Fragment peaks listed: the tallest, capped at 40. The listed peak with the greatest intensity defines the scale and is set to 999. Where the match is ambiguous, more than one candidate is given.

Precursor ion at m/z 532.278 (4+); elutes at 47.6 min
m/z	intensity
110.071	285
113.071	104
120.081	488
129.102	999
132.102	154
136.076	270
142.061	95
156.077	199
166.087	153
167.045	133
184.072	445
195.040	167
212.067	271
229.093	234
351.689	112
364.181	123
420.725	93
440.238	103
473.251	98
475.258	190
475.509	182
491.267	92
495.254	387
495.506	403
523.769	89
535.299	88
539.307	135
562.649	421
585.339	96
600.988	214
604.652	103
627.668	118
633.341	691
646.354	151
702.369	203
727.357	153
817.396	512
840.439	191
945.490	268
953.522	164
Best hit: NNPDMRVQILKDYVRQH
ID confidence: 0.99
Alternative assignments: none
Calculated mass: 2125.0851 Da | Matched intensity: 50% | Bond coverage: 9 of 16 | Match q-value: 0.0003 | Protein's organism: Homo sapiens | Observed mass: 2125.083 Da | Order taken from the database: M5-L10, R15-Q16
Labelled peaks: 110.07 = H immonium, 136.08 = Y immonium, 156.08 = y1, 212.07 = b2-NH3, 229.09 = b2, 351.69 = y5 2+, 440.24 = y3, 473.25 = y7 2+, 475.26 = y15 4+, 475.51 = y15 4+ isotope, 539.31 = y4, 562.65 = y13 3+, 600.99 = y14 3+, 633.34 = y15 3+, 646.35 = b11-H2O 2+, 702.37 = y5, 727.36 = int(PDMRVQ), 817.40 = y6, 945.49 = y7

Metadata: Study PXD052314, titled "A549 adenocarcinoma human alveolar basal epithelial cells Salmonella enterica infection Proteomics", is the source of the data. Organisms in this study: Escherichia coli and Homo sapiens. Recorded for this sample: strain: A549; material: cells. Take into account that no protease digestion was applied to these peptides. The peptide ions were fragmented by HCD; the mass spectrometer was Orbitrap Exploris 480.